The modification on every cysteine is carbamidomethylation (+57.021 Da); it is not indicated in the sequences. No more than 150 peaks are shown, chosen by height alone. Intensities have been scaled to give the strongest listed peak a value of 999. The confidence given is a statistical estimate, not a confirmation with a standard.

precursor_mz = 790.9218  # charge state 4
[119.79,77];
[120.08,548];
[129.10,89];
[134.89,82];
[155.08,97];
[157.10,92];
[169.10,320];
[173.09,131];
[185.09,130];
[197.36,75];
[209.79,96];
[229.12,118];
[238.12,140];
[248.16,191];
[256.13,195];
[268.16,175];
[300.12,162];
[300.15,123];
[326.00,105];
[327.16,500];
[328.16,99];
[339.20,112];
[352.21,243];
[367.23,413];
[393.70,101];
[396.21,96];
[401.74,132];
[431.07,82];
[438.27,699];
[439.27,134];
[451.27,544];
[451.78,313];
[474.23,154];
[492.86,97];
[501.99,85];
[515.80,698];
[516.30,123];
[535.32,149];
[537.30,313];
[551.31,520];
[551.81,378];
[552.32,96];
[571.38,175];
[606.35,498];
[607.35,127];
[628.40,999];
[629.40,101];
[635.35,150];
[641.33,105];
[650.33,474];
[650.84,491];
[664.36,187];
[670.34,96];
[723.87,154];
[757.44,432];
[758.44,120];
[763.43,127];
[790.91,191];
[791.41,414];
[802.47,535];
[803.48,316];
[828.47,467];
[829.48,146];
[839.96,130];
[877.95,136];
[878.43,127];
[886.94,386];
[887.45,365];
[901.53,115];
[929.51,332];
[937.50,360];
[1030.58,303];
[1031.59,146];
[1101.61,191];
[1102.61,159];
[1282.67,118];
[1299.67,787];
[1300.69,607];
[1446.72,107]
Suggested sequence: PAVVAPAPVVEAVSTPSAAFPSDATAEQGPILT
Estimated probability: 90%
Modifications: none
Molecular formula: C142H226N34O47
Calculated mass: 3159.6340 Da
Intensity explained: 39%
Backbone bonds with an ion: 13 of 32
Source protein: Interleukin enhancer-binding factor 3 (ILF3, Q12906)
Residues: 490-522
Annotated peaks: 929.51 = y9 | 1299.67 = y13 | 1446.72 = y14 | 169.10 = b2 | 268.16 = b3 | 367.23 = b4 | 438.27 = b5 | 535.32 = b6 | 606.35 = b7 | 802.47 = b9 | 901.53 = b10 | 1030.58 = b11 | 1101.61 = b12 | 790.91 = p++++ | 238.12 = internal PSA-H2O | 256.13 = internal PSA | 300.12 = internal PSD | 300.15 = internal VEA | 327.16 = internal PSAA | 339.20 = internal VAPA | 474.23 = internal PSAAF | 120.08 = imm(F) | 328.16 = internal PSAA 13C | 439.27 = b5 13C | 607.35 = b7 13C | 803.48 = b9 13C | 1031.59 = b11 13C | 1102.61 = b12 13C

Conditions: Sample from Homo sapiens. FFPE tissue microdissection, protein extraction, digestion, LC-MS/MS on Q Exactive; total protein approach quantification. Recorded for this sample: material: colorectal tissue, microdissected cells (FFPE); clinical group: adenoma. Precursors were fragmented using HCD.